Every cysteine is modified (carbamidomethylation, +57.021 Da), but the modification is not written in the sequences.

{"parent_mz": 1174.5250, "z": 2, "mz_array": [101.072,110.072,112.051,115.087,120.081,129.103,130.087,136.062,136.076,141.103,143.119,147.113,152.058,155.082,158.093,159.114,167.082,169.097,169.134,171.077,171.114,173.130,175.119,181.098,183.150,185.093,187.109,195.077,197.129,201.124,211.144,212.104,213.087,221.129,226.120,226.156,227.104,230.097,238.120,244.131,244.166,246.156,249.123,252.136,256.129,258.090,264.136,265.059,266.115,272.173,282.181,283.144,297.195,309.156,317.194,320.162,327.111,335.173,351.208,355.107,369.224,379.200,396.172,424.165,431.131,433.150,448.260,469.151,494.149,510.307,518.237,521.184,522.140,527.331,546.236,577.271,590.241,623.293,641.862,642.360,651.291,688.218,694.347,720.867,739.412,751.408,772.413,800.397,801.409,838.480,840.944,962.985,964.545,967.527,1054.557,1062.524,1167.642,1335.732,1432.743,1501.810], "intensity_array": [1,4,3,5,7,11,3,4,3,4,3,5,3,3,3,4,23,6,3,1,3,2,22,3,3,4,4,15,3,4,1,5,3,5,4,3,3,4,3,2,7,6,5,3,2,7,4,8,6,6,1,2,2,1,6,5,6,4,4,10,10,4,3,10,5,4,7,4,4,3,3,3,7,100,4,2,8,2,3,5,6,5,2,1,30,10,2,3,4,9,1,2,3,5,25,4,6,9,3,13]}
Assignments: 141.10 [int. PA-CO] | 143.12 [int. GI-CO] | 158.09 [y1-NH3] | 169.10 [int. PA] | 169.13 [int. VP-CO] | 171.11 [int. GI] | 173.13 [int. IS-CO] | 175.12 [y1] | 183.15 [int. IP-CO] | 185.09 [int. PD-CO] | 197.13 [int. VP] | 201.12 [int. IS] | 211.14 [int. IP] | 213.09 [int. PD] | 230.10 [int. PC-CO] | 246.16 [y2] | 258.09 [int. PC] | 265.06 [int. PS[Phospho]] | 282.18 [int. PAI] | 317.19 [y3] | 433.15 [int. PS[Phospho]PA] | 510.31 [y5-NH3] | 522.14 [int. PS[Phospho]PC] | 527.33 [y5] | 546.24 [int. PS[Phospho]PAI] | 642.36 [y6] | 651.29 [b7-H3PO4] | 739.41 [y7] | 751.41 [y15-H3PO4(2+)] | 800.40 [y15(2+)] | 838.48 [y8] | 967.53 [y9] | 1054.56 [y10] | 1167.64 [y11] | 1335.73 [y13] | 1501.81 [y15-H3PO4]
Putative IDs:
1) GGIPS[Phospho]PCPS[Phospho]PAISEVPDPLAAR (99%)
Modifications: phosphorylation on S5 and phosphorylation on S9
Calculated monoisotopic mass: 2347.0321 Da
Backbone bonds with an ion: 12 of 21
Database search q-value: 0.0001
Protein's organism: Neurospora crassa
Observed mass: 2347.035 Da

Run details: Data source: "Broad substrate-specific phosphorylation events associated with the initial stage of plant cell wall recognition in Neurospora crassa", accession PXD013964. Species of origin: Neurospora crassa. Sample details: strain: FGSC 2489; genotype: wild type; medium: Vogel's salts, pre-grown on 2% sucrose; treatment: D-xylose; dose: 2 mM; time: 2 minute; extract: IMAC phosphopeptide enrichment. enzyme=trypsin. The spectra were recorded on Q Exactive.